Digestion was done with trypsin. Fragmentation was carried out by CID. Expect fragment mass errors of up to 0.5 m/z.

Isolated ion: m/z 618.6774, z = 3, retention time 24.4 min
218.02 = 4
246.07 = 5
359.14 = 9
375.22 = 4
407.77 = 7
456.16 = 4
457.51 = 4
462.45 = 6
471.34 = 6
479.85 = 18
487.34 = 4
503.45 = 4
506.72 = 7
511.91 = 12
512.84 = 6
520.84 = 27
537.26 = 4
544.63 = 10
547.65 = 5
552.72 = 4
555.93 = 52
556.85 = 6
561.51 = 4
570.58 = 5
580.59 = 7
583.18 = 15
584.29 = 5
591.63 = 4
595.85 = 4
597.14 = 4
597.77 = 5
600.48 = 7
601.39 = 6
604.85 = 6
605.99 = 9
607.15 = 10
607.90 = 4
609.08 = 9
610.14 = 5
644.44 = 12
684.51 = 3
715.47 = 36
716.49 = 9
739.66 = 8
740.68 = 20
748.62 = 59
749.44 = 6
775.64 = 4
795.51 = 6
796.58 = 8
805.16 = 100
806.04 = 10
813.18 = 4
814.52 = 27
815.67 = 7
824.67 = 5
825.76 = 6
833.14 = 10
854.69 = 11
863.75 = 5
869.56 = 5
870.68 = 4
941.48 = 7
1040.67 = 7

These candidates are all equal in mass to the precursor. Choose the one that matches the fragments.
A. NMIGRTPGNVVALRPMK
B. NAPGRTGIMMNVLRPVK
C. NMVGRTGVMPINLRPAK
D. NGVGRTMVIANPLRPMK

Best fit: A
Matching the b and y ions to the spectrum gives 20 for A, 8 for B, 11 for C and 11 for D.

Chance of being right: 99%
Fragment matches:
m/z 246.07: b2
m/z 359.14: b3
m/z 375.22: y3
m/z 457.51: y8²⁺
m/z 471.34: b9²⁺
m/z 511.91: b10-H2O²⁺
m/z 520.84: b10²⁺
m/z 605.99: b12²⁺
m/z 644.44: y5
m/z 715.47: y6
m/z 716.49: y6 isotope
m/z 740.68: b14²⁺
m/z 748.62: y14²⁺
m/z 805.16: y15²⁺
m/z 814.52: y7
m/z 815.67: y7 isotope
m/z 854.69: b16²⁺
m/z 941.48: b9
m/z 1040.67: b10